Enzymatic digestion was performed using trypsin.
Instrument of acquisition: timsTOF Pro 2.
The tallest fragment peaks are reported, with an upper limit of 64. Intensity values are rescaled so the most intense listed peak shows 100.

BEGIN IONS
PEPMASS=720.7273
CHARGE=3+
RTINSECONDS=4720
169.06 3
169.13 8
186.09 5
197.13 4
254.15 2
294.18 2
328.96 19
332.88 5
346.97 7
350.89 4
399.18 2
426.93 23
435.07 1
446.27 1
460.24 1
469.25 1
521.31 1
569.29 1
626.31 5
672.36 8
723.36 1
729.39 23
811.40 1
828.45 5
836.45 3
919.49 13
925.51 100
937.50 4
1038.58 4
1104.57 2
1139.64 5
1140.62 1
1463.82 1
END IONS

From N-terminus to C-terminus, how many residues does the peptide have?
It contains 22 residues.

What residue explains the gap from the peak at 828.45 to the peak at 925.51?
That is a gap of 97.06, so it matches proline (P) (residue mass 97.05).

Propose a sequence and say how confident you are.
1) GQPVSDLGGPITIPVGPETLGR (0.99)

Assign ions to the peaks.
169.06 -> b2-NH3+, 169.13 -> internal-PV-CO, 186.09 -> b2+, 197.13 -> internal-PV, 254.15 -> internal-PVG, 399.18 -> internal-PVSD, 446.27 -> y4+, 569.29 -> internal-PVSDLG, 672.36 -> y6+, 729.39 -> y7+, 811.40 -> b9+, 828.45 -> y8+, 925.51 -> y9+, 1038.58 -> y10+, 1104.57 -> b12-H2O+, 1139.64 -> y11+, 1463.82 -> y15+

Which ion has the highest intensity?
m/z 925.51: y9+, the last 9 residues (PVGPETLGR), charge 1+.

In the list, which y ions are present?
y4, y6, y7, y8, y9, y10, y11 and y15.

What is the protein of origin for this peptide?
ATP synthase subunit beta (GSPATT00009042001, A0CPD4), residues 94 to 115; number of other genes with the same peptide: 3.